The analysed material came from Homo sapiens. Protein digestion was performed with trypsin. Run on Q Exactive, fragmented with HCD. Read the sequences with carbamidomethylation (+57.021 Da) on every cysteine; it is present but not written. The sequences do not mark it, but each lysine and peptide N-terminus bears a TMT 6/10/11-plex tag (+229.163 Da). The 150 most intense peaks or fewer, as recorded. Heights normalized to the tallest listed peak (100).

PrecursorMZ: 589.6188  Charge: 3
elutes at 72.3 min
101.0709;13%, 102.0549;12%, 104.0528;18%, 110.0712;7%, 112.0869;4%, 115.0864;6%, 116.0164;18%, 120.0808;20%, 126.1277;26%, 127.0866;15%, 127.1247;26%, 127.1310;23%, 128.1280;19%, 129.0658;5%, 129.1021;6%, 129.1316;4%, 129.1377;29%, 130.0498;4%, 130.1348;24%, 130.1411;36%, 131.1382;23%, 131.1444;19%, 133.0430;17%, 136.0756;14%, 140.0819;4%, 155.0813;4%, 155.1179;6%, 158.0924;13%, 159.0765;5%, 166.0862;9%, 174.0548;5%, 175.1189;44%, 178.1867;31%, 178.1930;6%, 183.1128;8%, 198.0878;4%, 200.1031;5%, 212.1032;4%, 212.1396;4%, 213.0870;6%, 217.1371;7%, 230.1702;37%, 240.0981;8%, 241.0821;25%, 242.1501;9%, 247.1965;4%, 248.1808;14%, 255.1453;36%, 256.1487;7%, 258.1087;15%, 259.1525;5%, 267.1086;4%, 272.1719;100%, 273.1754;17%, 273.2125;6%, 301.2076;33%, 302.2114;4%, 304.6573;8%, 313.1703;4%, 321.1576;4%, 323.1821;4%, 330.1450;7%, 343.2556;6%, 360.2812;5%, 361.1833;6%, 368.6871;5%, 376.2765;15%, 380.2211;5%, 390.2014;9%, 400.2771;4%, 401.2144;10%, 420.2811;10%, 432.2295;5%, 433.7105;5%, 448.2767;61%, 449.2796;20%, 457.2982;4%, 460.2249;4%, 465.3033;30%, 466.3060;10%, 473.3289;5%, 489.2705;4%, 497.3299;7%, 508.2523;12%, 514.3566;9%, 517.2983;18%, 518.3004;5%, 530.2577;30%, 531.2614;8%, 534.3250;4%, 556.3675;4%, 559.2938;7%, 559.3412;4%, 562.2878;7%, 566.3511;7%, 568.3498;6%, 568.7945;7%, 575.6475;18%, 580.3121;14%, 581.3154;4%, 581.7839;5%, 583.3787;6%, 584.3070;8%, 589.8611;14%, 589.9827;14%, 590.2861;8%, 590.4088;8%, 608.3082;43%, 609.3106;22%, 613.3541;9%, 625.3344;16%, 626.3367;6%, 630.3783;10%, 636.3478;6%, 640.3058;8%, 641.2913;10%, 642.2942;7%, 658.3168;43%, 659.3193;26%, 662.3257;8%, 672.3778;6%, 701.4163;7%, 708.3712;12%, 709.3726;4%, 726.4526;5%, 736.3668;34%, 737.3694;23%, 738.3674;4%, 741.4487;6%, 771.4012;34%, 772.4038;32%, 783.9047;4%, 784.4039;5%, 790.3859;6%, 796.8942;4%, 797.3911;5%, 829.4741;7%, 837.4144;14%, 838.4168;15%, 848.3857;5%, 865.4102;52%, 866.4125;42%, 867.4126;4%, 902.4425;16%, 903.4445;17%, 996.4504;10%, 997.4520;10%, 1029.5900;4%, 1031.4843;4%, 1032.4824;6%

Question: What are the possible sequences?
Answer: AFCQEMLQEEPR (confident)

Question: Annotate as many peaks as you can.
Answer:
101.0709,Q immonium
102.0549,E immonium
104.0528,M immonium
112.0869,R-NH3 immonium
120.0808,F immonium
126.1277,reporter ion
127.1247,reporter ion
127.1310,reporter ion
128.1280,reporter ion
129.1316,reporter ion
129.1377,reporter ion
130.1348,reporter ion
130.1411,reporter ion
131.1382,reporter ion
131.1444,reporter ion
133.0430,C(cam) immonium
158.0924,y1-NH3
175.1189,y1
230.1702,tag ion
240.0981,internal-QE-H2O
242.1501,internal-LQ
255.1453,y2-NH3
256.1487,y2-NH3 isotope
258.1087,internal-QE
272.1719,y2
273.1754,y2 isotope
273.2125,a1
301.2076,b1
302.2114,b1 isotope
401.2144,y3
420.2811,a2
448.2767,b2
449.2796,b2 isotope
530.2577,y4
531.2614,y4 isotope
580.3121,a3
581.3154,a3 isotope
608.3082,b3
609.3106,b3 isotope
640.3058,y5-H2O
641.2913,y5-NH3
642.2942,y5-NH3 isotope
658.3168,y5
659.3193,y5 isotope
708.3712,a4
709.3726,a4 isotope
736.3668,b4
737.3694,b4 isotope
738.3674,b4 2nd isotope
771.4012,y6
772.4038,y6 isotope
837.4144,a5
838.4168,a5 isotope
848.3857,b5-NH3
865.4102,b5
866.4125,b5 isotope
867.4126,b5 2nd isotope
902.4425,y7
903.4445,y7 isotope
996.4504,b6
997.4520,b6 isotope
1031.4843,y8